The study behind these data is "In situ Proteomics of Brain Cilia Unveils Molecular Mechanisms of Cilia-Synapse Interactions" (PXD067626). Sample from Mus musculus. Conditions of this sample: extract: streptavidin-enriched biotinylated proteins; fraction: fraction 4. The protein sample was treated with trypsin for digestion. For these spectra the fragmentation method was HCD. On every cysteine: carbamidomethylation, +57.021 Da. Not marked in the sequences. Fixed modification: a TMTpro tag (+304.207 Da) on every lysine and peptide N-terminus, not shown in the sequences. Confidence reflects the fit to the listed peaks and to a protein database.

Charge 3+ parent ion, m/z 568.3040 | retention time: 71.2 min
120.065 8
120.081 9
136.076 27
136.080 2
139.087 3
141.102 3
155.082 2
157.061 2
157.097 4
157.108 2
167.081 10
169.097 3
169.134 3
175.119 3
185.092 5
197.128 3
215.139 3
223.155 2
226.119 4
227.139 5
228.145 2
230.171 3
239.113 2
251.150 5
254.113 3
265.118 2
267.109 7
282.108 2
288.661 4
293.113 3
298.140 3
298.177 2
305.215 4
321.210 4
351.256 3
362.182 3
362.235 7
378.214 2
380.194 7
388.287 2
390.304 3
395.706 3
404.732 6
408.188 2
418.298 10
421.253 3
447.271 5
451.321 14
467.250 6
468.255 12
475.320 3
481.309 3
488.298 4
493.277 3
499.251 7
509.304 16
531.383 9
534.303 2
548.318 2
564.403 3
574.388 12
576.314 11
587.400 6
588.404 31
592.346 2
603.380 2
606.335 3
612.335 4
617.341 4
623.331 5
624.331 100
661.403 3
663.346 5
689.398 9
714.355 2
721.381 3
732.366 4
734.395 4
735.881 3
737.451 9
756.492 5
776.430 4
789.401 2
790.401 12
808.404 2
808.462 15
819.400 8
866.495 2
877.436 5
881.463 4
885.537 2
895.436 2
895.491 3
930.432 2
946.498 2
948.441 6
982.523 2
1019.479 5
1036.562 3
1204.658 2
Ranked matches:
- GFDPSSPVLHELT (prob. 99%)
Chemical formula: C71[13C]7H120N16[15N]2O24 | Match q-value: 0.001 | From protein: Syntaxin-binding protein 1 (Stxbp1, O08599) | Taxon: Mus musculus | Neutral mass: 1701.890 Da | Termini: one end was not made by the enzyme
Ion assignments: y1 120.065, Imm-F 120.081, y2-H2O 215.139, tag ion 305.215, int(LHE-H2O) 362.182, b1 362.235, int(LHE) 380.194, y7++ 404.732, int(PVLH) 447.271, a2 481.309, int(LHEL) 493.277, y4 499.251, b2 509.304, int(PVLHE) 576.314, y5 612.335, b3 624.331, int(PVLHEL) 689.398, b4 721.381, b11++ 735.881, b5-H2O 790.401, y7 808.462, b6-H2O 877.436, y8 895.491, y9 982.523, b9 1204.658